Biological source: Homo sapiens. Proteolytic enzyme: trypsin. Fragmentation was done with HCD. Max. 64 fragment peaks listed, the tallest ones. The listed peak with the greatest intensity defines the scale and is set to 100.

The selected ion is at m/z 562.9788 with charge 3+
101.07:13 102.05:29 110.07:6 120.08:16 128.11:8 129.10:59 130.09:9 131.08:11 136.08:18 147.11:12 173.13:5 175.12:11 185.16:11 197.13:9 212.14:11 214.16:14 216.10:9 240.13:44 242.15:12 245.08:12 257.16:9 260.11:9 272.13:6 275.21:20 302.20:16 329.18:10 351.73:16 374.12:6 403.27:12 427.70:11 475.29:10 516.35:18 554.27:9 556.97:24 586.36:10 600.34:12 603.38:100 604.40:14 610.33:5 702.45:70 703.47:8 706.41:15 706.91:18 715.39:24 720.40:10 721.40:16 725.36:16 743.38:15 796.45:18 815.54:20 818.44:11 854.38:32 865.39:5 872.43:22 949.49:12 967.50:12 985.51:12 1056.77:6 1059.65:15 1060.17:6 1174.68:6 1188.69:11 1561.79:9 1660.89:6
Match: (ac)-SKQLEDELVSLQKK (firm, 99%)
Modified residues: acetylation on the N-terminus
Molecular formula: C73H127N19O26
Calculated mass: 1685.9200 Da
Matched intensity: 62%
Cleavages seen: 8 of 13
Protein's organism: Homo sapiens
Neutral mass: 1685.915 Da
Order not shown by the fragments: S1-K2, Q3-E7
Fragment annotation:
101.07 13 immonium Q
102.05 29 a1
110.07 6 none
120.08 16 none
128.11 8 none
129.10 59 y1-H2O
130.09 9 y1-NH3
131.08 11 none
136.08 18 none
147.11 12 y1
173.13 5 none
175.12 11 none
185.16 11 none
197.13 9 none
212.14 11 none
214.16 14 internal-QL-CO
216.10 9 none
240.13 44 b2-H2O
242.15 12 internal-QL
245.08 12 internal-ED
257.16 9 internal-KQ
260.11 9 none
272.13 6 none
275.21 20 y2
302.20 16 y5++
329.18 10 internal-SLQ
351.73 16 y6++
374.12 6 internal-EDE
403.27 12 y3
427.70 11 b7-H2O++
475.29 10 none
516.35 18 y4
554.27 9 none
556.97 24 p-H2O+++
586.36 10 y5-NH3
600.34 12 none
603.38 100 y5
604.40 14 none
610.33 5 b5-H2O
702.45 70 y6
703.47 8 none
706.41 15 y12-H2O++
706.91 18 y12-H2O++ M+1
715.39 24 y12++
720.40 10 none
721.40 16 none
725.36 16 none
743.38 15 none
796.45 18 none
815.54 20 y7
818.44 11 none
854.38 32 b7-H2O
865.39 5 none
872.43 22 none
949.49 12 none
967.50 12 none
985.51 12 none
1056.77 6 none
1059.65 15 none
1060.17 6 none
1174.68 6 none
1188.69 11 none
1561.79 9 none
1660.89 6 none